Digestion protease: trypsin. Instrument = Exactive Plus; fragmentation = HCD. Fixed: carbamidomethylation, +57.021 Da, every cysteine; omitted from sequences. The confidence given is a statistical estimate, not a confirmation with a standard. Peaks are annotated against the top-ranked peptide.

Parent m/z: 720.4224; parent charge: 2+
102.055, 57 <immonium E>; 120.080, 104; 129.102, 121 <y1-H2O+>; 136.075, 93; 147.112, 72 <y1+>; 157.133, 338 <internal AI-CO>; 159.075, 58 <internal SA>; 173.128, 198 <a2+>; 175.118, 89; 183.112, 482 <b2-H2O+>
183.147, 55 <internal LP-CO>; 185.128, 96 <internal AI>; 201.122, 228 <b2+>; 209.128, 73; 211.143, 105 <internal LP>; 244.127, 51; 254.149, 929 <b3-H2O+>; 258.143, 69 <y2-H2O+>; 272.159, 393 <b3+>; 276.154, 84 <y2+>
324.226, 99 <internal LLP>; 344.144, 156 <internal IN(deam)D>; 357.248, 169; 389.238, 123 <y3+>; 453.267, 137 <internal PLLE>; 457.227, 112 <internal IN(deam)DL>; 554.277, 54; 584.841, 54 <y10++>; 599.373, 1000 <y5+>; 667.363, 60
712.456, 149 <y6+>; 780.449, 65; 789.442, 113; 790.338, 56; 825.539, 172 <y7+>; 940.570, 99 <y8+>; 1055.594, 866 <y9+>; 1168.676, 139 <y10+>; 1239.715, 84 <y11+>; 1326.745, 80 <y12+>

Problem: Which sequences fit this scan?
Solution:
* ISAIN(deam)DLLPLLEK (near certain, 99%)